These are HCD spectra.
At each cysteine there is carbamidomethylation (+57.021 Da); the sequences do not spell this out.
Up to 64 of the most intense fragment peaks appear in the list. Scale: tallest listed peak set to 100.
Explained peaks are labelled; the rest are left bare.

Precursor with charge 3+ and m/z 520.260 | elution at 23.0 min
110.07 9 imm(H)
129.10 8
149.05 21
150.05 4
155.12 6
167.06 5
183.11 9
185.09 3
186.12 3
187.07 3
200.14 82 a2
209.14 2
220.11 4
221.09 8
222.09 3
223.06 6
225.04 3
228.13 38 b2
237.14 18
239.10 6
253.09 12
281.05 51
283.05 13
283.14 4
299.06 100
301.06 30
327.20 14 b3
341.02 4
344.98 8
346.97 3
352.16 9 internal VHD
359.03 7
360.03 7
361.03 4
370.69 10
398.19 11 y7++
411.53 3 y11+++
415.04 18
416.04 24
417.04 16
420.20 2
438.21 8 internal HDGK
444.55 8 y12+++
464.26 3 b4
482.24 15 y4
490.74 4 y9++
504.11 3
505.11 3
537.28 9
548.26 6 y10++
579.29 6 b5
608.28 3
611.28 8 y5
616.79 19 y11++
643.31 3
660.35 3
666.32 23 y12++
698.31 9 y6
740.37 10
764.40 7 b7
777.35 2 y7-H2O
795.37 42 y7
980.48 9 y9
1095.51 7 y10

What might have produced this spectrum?
- NIVHDGKPSEGSYR - 0.99